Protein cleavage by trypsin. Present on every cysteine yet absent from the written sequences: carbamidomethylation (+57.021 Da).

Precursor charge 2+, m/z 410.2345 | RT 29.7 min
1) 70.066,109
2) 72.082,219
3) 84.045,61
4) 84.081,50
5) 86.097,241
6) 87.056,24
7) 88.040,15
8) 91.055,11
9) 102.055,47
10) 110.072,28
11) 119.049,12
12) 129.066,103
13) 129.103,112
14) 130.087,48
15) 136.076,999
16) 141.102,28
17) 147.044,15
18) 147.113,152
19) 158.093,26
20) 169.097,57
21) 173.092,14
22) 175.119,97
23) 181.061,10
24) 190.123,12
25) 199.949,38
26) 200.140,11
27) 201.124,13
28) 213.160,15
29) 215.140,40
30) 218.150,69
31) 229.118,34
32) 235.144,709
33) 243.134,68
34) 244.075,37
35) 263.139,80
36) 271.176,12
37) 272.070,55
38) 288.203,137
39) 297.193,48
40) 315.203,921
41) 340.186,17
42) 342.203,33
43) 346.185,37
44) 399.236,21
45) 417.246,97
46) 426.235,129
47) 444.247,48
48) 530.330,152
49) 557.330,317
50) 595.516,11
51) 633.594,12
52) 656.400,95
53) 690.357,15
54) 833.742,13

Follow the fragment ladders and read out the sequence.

From precursor m/z 410.2345 and charge 2+, the neutral mass comes to 818.454 Da.

y ladder as read from the C-terminus, with water plus a proton (19.018) as the base:
y1 147.113: +128.095 = K
y2 218.150: +71.037 = A
y3 315.203: +97.053 = P
y4 444.247: +129.044 = E
y5 557.330: +113.083 = L/I
y6 656.400: +99.070 = V
From the final y ion to the full peptide (MH+): 163.06 = Y

Matched peptide: YVLEPAK. Calculated mass: 818.454 Da. Note that the steps do not separate L from I.

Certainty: firm, 99%
Fragment matches: [(70.066, "immonium P"), (72.082, "immonium V"), (84.045, "immonium E-H2O"), (84.081, "immonium K-NH3"), (86.097, "immonium L/I"), (102.055, "immonium E"), (129.103, "y1-H2O"), (130.087, "y1-NH3"), (136.076, "immonium Y"), (141.102, "internal PA-CO"), (147.113, "y1"), (169.097, "internal PA"), (200.140, "y2-H2O"), (201.124, "y2-NH3"), (213.160, "internal VL"), (215.140, "internal LE-CO"), (218.150, "y2"), (235.144, "a2"), (243.134, "internal LE"), (263.139, "b2"), (297.193, "y3-H2O"), (315.203, "y3"), (340.186, "internal LEP"), (342.203, "internal VLE"), (426.235, "y4-H2O"), (444.247, "y4"), (557.330, "y5"), (656.400, "y6")]